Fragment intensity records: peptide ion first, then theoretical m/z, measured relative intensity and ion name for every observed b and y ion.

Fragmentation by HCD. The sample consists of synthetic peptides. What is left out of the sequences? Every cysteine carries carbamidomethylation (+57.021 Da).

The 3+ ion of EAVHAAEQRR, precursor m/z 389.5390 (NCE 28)
```
175.119 (281) = y1
201.087 (97) = b2
230.143 (327) = y3^2+
330.183 (114) = y5^2+
331.220 (30) = y2
365.701 (776) = y6^2+
434.231 (999) = y7^2+
483.765 (444) = y8^2+
496.749 (85) = b9^2+
519.284 (194) = y9^2+
```

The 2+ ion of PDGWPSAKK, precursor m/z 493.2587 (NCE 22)
```
147.113 (200) = y1
213.087 (450) = b2
270.108 (112) = b3
275.208 (50) = y2
387.219 (95) = y7^2+
433.277 (31) = y4
444.732 (122) = y8^2+
456.188 (431) = b4
530.330 (999) = y5
553.241 (14) = b5
640.273 (20) = b6
711.310 (58) = b7
716.409 (42) = y6
773.430 (650) = y7
839.405 (171) = b8
888.457 (399) = y8
```

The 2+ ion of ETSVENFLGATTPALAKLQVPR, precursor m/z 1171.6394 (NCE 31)
```
175.119 (52) = y1
231.098 (17) = b2
272.172 (379) = y2
318.130 (72) = b3
371.240 (115) = y3
417.198 (78) = b4
499.299 (142) = y4
546.241 (69) = b5
612.383 (183) = y5
660.284 (77) = b6
683.414 (23) = y13^2+
711.925 (68) = y14^2+
740.478 (135) = y6
768.467 (58) = y15^2+
807.352 (173) = b7
811.515 (178) = y7
842.001 (50) = y16^2+
899.023 (81) = y17^2+
920.436 (45) = b8
924.599 (85) = y8
963.544 (71) = y18^2+
977.457 (34) = b9
995.636 (31) = y9
1048.495 (45) = b10
1056.594 (23) = y20^2+
1092.689 (795) = y10
1193.736 (334) = y11
1294.784 (536) = y12
1365.821 (243) = y13
1422.843 (999) = y14
1535.927 (374) = y15
1682.995 (115) = y16
```

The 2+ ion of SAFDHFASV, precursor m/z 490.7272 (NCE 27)
```
118.086 (595) = y1
159.076 (848) = b2
205.118 (999) = y2
276.155 (25) = y3
306.145 (43) = b3
338.158 (15) = y6^2+
353.153 (44) = b6^2+
388.672 (62) = b7^2+
411.693 (157) = y7^2+
421.172 (11) = b4
432.188 (80) = b8^2+
447.211 (35) = y8^2+
558.231 (181) = b5
560.283 (99) = y5
675.310 (173) = y6
705.299 (483) = b6
776.336 (746) = b7
822.378 (825) = y7
863.368 (468) = b8
893.415 (68) = y8
```

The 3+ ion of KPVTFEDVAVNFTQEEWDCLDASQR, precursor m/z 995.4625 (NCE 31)
```
175.119 (285) = y1
303.178 (155) = y2
325.223 (136) = b3
390.210 (487) = y3
426.271 (91) = b4
458.742 (36) = b8^2+
461.247 (870) = y4
494.261 (68) = b9^2+
543.795 (33) = b10^2+
573.340 (53) = b5
576.274 (643) = y5
600.817 (51) = b11^2+
674.351 (150) = b12^2+
689.358 (311) = y6
702.382 (87) = b6
724.875 (54) = b13^2+
817.409 (234) = b7
849.388 (860) = y7
853.425 (51) = b15^2+
916.477 (369) = b8
964.415 (999) = y8
987.515 (739) = b9
1086.583 (528) = b10
1150.495 (791) = y9
1200.626 (362) = b11
1262.570 (73) = b21^2+
1279.537 (487) = y10
1347.694 (157) = b12
1408.580 (383) = y11
1448.742 (103) = b13
1536.638 (155) = y12
1576.801 (34) = b14
1637.686 (105) = y13
1784.754 (33) = y14
```

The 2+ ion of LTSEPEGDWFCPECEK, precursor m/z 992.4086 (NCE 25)
```
147.113 (19) = y1
215.139 (108) = b2
276.155 (25) = y2
302.171 (17) = b3
431.214 (160) = b4
436.186 (46) = y3
657.309 (19) = b6
662.281 (398) = y5
777.305 (999) = y12^2+
822.312 (212) = y6
829.357 (39) = b8
841.827 (66) = y13^2+
885.343 (81) = y14^2+
935.867 (32) = y15^2+
969.380 (133) = y7
1015.437 (26) = b9
1155.460 (151) = y8
1162.505 (50) = b10
1270.487 (68) = y9
1322.536 (93) = b11
1327.508 (146) = y10
1456.551 (52) = y11
1553.604 (627) = y12
1769.678 (41) = y14
```

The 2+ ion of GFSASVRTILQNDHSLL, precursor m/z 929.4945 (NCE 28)
```
205.097 (43) = b2
292.129 (59) = b3
469.277 (136) = y4
584.304 (47) = y5
655.365 (59) = y11^2+
695.360 (35) = b13^2+
698.347 (90) = y6
705.368 (77) = b7
748.415 (40) = y13^2+
763.889 (583) = b14^2+
806.416 (50) = b8
807.405 (999) = b15^2+
826.405 (73) = y7
827.450 (57) = y15^2+
863.947 (450) = b16^2+
919.500 (148) = b9
939.489 (75) = y8
1032.584 (240) = b10
1160.642 (205) = b11
1274.685 (99) = b12
1309.722 (59) = y11
1389.712 (413) = b13
```

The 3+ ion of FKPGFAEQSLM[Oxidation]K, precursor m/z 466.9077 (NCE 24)
```
147.113 (711) = y1
276.171 (455) = b2
294.148 (162) = y2
311.665 (106) = y5^2+
324.679 (117) = b6^2+
389.200 (152) = b7^2+
494.264 (597) = y4
562.276 (999) = y10^2+
577.313 (124) = b5
622.323 (495) = y5
626.324 (171) = y11^2+
648.350 (109) = b6
751.365 (278) = y6
777.393 (226) = b7
```

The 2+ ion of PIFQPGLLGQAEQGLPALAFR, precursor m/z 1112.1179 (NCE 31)
```
175.119 (511) = y1
211.144 (951) = b2
322.187 (134) = y2
358.213 (711) = b3
393.224 (291) = y3
486.271 (871) = b4
506.309 (98) = y4
577.346 (81) = y5
583.324 (299) = b5
674.398 (999) = y6
753.429 (182) = b7
787.482 (78) = y7
844.504 (273) = y8
866.513 (183) = b8
869.486 (627) = y17^2+
972.562 (290) = y9
1101.605 (231) = y10
1172.642 (318) = y11
1300.701 (139) = y12
1357.722 (896) = y13
1470.806 (357) = y14
1583.890 (87) = y15
1640.912 (140) = y16
1737.965 (979) = y17
```

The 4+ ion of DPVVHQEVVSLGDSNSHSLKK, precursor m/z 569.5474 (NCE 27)
```
147.113 (114) = y1
213.087 (88) = b2
275.208 (42) = y2
312.155 (71) = b3
338.674 (30) = b6^2+
395.879 (32) = y11^3+
403.196 (272) = b7^2+
411.224 (30) = b4
424.890 (48) = y12^3+
450.749 (132) = y8^2+
452.730 (248) = b8^2+
457.912 (29) = y13^3+
475.324 (31) = y4
502.264 (66) = b9^2+
508.262 (57) = y9^2+
536.773 (764) = y10^2+
545.780 (53) = b10^2+
548.283 (72) = b5
593.315 (378) = y11^2+
622.322 (154) = y17^3+
636.831 (999) = y12^2+
655.345 (229) = y18^3+
676.341 (37) = b6
686.365 (446) = y13^2+
688.367 (304) = y19^3+
699.415 (32) = y6
720.718 (23) = y20^3+
735.899 (43) = y14^2+
800.420 (58) = y15^2+
805.384 (212) = b7
813.458 (30) = y7
864.450 (61) = y16^2+
900.490 (39) = y8
904.452 (348) = b8
944.445 (50) = b18^2+
1003.521 (75) = b9
1072.538 (94) = y10
```

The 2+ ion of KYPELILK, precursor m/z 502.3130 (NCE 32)
```
147.113 (137) = y1
260.197 (124) = y2
292.166 (133) = b2
356.734 (116) = y6^2+
373.281 (76) = y3
389.218 (2) = b3
438.265 (13) = y7^2+
486.365 (103) = y4
518.261 (10) = b4
615.408 (41) = y5
631.345 (43) = b5
712.460 (999) = y6
744.429 (51) = b6
857.513 (22) = b7
875.524 (188) = y7
```